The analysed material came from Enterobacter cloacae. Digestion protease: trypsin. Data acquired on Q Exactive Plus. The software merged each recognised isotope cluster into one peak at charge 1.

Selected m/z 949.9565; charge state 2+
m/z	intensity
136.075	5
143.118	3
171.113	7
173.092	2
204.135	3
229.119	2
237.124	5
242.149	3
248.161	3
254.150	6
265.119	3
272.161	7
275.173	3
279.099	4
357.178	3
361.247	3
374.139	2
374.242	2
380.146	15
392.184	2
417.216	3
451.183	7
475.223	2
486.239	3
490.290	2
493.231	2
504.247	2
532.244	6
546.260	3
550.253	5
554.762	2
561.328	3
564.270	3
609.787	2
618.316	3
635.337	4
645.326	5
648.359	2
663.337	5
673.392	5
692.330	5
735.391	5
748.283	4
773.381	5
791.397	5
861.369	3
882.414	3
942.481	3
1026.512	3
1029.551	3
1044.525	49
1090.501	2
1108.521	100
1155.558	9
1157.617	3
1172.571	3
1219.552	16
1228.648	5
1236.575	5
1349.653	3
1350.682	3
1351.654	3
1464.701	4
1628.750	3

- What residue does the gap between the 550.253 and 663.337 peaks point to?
  Measured gap 113.084 versus residue mass 113.084: a match to leucine or isoleucine (L/I).

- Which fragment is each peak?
  y(2) +TK (248.161), y(3) +L (361.247), y(4) +E (490.290), y(5) +A (561.328), y(6) +S (648.359), y(7) +S (735.391), y(10) +PEM[Oxidation] (1108.521), y(10)^2 (554.762), y(11) +Q (1236.575), y(12) +L (1349.653), y(13) +D (1464.701), b(2) +VA (171.113), b(3) +T (272.161), b(5) +YD (550.253), b(6) +L (663.337), b(7) +Q (791.397), y(10)-64 (1044.525), y(10)-18 (1090.501), y(11)-64 (1172.571), y(11)-17 (1219.552), y(11)-18^2 (609.787), b(3)-18 (254.150), b(4)-18 (417.216), b(5)-18 (532.244), b(6)-18 (645.326), b(7)-18 (773.381), a(2) (143.118), a(6) (635.337), internal AT (173.092), internal DL (229.119), internal TY-28 (237.124), internal LQ (242.149), internal TY (265.119), internal YD (279.099), internal DLQ (357.178), internal PEM[Oxidation] (374.139), internal TYD (380.146), internal YDL (392.184), internal ATYD (451.183), internal TYDL (493.231), imm(Y) (136.075)

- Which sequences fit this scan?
  * VATYDLQPEM[Oxidation]SSAELTK [confident, 99%]

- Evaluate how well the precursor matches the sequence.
  A theoretical m/z of 949.9562 puts the error at +0.3 ppm.

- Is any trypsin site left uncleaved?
  No missed sites.

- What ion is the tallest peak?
  At m/z 1108.521: y(10), corresponding to the last 10 residues (PEMSSAELTK), charge 1+.